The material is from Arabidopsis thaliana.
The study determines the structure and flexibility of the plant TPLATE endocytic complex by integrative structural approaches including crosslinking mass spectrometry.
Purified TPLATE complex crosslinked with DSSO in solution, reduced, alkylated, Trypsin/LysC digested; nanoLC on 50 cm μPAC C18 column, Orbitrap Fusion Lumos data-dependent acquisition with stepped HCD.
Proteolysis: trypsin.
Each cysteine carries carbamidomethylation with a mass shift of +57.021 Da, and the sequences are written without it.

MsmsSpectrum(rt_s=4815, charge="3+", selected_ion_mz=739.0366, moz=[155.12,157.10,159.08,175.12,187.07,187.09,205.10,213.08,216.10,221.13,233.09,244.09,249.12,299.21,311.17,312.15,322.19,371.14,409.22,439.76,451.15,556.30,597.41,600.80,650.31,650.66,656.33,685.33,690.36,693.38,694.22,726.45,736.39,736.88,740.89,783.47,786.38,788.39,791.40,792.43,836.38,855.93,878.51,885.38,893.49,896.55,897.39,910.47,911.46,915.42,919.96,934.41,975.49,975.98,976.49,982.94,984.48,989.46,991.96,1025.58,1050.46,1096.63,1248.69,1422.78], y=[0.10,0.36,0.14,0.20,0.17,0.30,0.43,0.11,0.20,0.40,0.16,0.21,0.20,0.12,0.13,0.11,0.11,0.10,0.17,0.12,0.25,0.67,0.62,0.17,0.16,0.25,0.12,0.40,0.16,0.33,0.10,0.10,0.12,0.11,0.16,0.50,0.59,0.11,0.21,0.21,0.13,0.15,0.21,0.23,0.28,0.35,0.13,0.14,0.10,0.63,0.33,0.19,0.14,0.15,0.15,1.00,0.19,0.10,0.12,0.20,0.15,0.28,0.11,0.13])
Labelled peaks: {"y1": 175.12, "a2": 221.13, "b2": 249.12, "y18 3+": 656.33, "y12 2+": 690.36, "y6": 693.38, "y13 2+": 740.89, "y14 2+": 791.40, "b8": 836.38, "y15 2+": 855.93, "y8": 893.49, "y17-NH3 2+": 911.46, "y17 2+": 919.96, "y18-NH3 2+": 975.49, "y11": 1248.69}
Peptide: TFQGAETTMQNLTVHPNIGR (confidence 99%)
Calculated mass: 2214.0852 Da
Precursor error: +1.3 ppm
Backbone bonds with an ion: 10 of 19
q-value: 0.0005